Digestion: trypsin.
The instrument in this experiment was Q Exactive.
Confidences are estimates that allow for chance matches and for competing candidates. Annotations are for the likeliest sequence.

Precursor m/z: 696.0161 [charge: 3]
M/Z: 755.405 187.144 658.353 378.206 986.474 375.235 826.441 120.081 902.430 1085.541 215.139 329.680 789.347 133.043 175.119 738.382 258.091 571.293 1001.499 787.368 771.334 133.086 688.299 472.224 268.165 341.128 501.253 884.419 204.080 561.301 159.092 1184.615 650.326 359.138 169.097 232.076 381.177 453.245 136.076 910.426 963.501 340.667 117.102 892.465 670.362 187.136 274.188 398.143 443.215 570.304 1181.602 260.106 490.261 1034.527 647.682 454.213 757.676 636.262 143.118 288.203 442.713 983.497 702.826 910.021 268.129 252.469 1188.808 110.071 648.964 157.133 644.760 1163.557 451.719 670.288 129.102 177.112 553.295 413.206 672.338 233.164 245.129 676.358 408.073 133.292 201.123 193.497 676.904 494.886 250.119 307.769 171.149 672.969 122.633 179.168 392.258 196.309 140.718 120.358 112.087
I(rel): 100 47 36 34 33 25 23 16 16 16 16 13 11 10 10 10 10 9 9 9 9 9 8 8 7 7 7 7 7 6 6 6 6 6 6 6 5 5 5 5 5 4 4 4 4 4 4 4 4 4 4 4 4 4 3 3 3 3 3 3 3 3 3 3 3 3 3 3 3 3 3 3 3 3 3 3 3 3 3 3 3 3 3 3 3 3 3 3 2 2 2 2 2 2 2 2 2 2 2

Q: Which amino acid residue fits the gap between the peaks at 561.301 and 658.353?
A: Gap: 97.052 | Match: proline (P) | Residue mass: 97.053

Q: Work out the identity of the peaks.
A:
y1	175.119
y2	288.203
y3	375.235
y4	490.261
y5	561.301
y6	658.353
y6++	329.680
y7	755.405
y7++	378.206
y8	826.441
y9	986.474
y10	1085.541
y11	1184.615
b2	215.139
b6	688.299
b7	789.347
b8	902.430
b9	1001.499
y7-NH3	738.382
b4-H2O	413.206
b6-H2O	670.288
b7-H2O	771.334
b8-H2O	884.419
a2	187.144
internal AP	169.097
internal SL	201.123
internal C[Carbamidomethyl]A-CO	204.080
internal C[Carbamidomethyl]A	232.076
internal PC[Carbamidomethyl]	258.091
internal VC[Carbamidomethyl]	260.106
internal PC[Carbamidomethyl]T-H2O	341.128
internal PC[Carbamidomethyl]T	359.138
internal PPAD	381.177
internal PC[Carbamidomethyl]TL	472.224
internal PC[Carbamidomethyl]TLV	571.293
internal PC[Carbamidomethyl]TLVV	670.362
imm R-NH3	112.087
imm C(cam)	133.043

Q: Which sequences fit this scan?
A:
  TLTDPC[Carbamidomethyl]TLVVC[Carbamidomethyl]APPADSLR [firm, 99%]

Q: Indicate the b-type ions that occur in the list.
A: b2, b6, b7, b8 and b9.

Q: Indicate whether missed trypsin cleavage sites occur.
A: None were missed.

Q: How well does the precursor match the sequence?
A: Taking 696.0151 as the calculated m/z, the error equals +1.4 ppm.

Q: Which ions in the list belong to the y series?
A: y1, y2, y3, y4, y5, y6, y7, y8, y9, y10 and y11.